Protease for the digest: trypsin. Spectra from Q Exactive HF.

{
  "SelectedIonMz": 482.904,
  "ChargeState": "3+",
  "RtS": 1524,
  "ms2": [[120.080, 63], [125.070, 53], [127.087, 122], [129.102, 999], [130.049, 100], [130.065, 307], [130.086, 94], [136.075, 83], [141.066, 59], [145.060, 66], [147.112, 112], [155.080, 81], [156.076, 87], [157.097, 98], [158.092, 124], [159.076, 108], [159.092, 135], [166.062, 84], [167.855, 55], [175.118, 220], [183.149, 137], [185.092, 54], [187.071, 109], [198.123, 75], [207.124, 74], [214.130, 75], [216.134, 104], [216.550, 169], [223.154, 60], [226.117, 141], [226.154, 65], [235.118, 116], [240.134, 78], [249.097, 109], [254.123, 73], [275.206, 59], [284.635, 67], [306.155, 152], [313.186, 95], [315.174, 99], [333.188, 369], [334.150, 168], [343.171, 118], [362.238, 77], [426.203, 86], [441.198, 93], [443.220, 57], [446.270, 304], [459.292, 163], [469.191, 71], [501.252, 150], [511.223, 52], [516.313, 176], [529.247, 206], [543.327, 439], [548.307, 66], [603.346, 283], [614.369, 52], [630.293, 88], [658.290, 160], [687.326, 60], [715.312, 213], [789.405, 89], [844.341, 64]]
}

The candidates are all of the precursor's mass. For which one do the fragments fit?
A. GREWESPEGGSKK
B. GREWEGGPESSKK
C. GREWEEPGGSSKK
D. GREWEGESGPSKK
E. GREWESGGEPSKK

Answer: D

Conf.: almost certain, 99%
Ions assigned: y1+ at 147.112, y2+ at 275.206, y3+ at 362.238, y4+ at 459.292, y5+ at 516.313, y6+ at 603.346, y8+ at 789.405, b2+ at 214.130, b3+ at 343.171, b4+ at 529.247, b5+ at 658.290, b6+ at 715.312, y1-H2O+ at 129.102, y1-NH3+ at 130.086, a3+ at 315.174, a4+ at 501.252, a5+ at 630.293, internal PSK at 313.186, immonium W at 159.092